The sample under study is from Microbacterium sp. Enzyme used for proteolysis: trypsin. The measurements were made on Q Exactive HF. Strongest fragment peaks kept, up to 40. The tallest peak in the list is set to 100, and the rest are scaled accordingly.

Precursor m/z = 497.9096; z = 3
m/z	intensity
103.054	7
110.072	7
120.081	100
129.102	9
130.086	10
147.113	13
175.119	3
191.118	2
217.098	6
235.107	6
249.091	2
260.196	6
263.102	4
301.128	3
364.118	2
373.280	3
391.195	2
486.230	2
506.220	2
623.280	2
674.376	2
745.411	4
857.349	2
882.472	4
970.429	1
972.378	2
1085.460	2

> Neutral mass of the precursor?
Computed: 1490.707 Da. Method: (m/z − 1.00728) × 3.

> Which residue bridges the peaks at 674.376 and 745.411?
Gap of 71.035 observed, consistent with residue mass 71.037 for alanine (A).

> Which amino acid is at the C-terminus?
Lysine, written K.

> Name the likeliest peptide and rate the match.
FDTM[Oxidation]VHAADDILK (almost certain, 99%)

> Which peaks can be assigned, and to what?
110.07 immonium H; 120.08 immonium F; 129.10 y1-H2O; 130.09 y1-NH3; 147.11 y1; 235.11 a2; 249.09 TM[Oxidation] internal; 260.20 y2; 263.10 b2; 364.12 DTM[Oxidation] internal; 373.28 y3; 674.38 y6; 745.41 y7; 882.47 y8